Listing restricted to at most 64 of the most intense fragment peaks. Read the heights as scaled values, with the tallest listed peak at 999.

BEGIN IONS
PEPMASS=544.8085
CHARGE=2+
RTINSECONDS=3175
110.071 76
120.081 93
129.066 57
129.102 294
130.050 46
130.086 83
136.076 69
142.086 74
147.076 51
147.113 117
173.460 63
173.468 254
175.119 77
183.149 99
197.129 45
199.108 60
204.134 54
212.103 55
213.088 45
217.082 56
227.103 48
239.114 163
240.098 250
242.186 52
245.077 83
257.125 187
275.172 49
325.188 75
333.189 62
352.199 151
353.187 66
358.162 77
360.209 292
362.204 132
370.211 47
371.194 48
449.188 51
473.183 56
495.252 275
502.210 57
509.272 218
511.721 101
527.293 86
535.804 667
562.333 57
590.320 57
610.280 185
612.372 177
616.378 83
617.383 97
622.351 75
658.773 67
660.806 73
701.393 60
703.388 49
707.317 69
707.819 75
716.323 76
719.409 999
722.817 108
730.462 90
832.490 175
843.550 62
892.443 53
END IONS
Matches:
1) QQIPIFSQK: 99%
Modified residues: none; Mass error: -0.1 ppm; Explained intensity: 53%; Bonds covered: 7 of 8; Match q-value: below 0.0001; Precursor neutral mass: 1087.602 Da; Order not fixed by the main ion series: none
Peak identities:
120.081 imm(F)
129.102 y1-H2O
130.086 y1-NH3
147.113 y1
239.114 b2-H2O
240.098 b2-NH3
257.125 b2
275.172 y2
352.199 b3-H2O
360.209 y6^2
362.204 y3
370.211 b3
509.272 y4
535.804 parent-H2O^2
562.333 b5-H2O
622.351 y5
701.393 y6-H2O
719.409 y6
832.490 y7

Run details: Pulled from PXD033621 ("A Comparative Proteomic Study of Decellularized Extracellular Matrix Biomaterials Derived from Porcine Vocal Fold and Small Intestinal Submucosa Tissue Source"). Organism(s): Sus scrofa. The sample was digested using trypsin. Data were collected on Orbitrap Fusion.